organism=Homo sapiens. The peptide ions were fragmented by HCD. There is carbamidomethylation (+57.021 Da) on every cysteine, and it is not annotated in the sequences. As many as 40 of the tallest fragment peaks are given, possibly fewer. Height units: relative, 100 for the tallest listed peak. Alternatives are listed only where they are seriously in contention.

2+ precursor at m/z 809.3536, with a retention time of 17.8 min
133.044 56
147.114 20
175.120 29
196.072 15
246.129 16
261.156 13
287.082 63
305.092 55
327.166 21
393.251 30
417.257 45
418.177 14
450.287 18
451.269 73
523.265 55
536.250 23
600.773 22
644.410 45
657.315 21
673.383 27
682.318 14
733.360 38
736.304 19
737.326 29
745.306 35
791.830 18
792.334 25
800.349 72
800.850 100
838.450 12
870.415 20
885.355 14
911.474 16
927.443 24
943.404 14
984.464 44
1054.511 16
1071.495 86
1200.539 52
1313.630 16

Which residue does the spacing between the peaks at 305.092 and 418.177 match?
Observed difference: 113.085. Matching residue: leucine or isoleucine (L/I). Residue mass: 113.084.

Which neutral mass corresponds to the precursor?
Computed: 1616.693 Da. Method: (m/z − 1.00728) × 2.

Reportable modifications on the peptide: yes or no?
No reportable modification.

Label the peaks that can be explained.
y1 +K at 147.114; y2 +N at 261.156; y3 +R at 417.257; y6 +SND at 733.360; y7 +H at 870.415; y8 +G at 927.443; y9 +G at 984.464; y10 +S at 1071.495; y10^2 at 536.250; y11 +E at 1200.539; y11^2 at 600.773; y12 +L at 1313.630; y12^2 at 657.315; y13^2 +C at 737.326; b3 +GSC at 305.092; b4 +L at 418.177; b9 at 885.355; b14^2 at 736.304; b3-H2O at 287.082; precursor-H2O^2 at 800.349; precursor-NH3^2 at 800.850; Imm-C(cam) at 133.044

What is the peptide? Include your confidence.
GSCLESGGHSNDRNK
Match confidence: 0.99

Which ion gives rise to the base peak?
For m/z 800.850, the assignment is precursor-NH3^2: the whole peptide after loss of ammonia.

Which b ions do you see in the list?
b3, b4, b9 and b14.

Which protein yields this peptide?
Uncharacterized protein FLJ45252 (Q6ZSR9), residues 249 to 263.